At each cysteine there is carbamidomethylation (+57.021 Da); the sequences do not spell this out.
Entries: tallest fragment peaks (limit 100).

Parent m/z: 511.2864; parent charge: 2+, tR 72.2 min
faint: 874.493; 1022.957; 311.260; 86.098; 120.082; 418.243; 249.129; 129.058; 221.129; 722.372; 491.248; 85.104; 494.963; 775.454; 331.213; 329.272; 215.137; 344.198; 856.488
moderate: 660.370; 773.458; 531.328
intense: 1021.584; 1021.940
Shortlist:
1. FTIELSGVR, 99%
Modifications: none; Theoretical neutral mass: 1020.5604 Da; Mass error: -2.1 ppm; Explained intensity: 39%; From protein: Ubiquinone/menaquinone biosynthesis C-methyltransferase UbiE (ubiE, C3K8U4); Position in protein: 59-67; Species: Pseudomonas fluorescens
Interpreted peaks:
L/I immonium	86.098
F immonium	120.082
a2	221.129
b2	249.129
y3	331.213
b3-H2O	344.198
y4	418.243
b4	491.248
y5	531.328
y6	660.370
y7	773.458
y8-H2O	856.488
y8	874.493

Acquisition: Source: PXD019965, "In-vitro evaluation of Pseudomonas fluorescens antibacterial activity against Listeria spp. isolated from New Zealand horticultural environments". Organism(s): Pseudomonas fluorescens. Recorded for this sample: material: cells; medium: BHI broth; time: 24 h growth; extract: whole-cell lysate, tryptic digest. Cleaved with trypsin. MS instrument: TripleTOF 6600.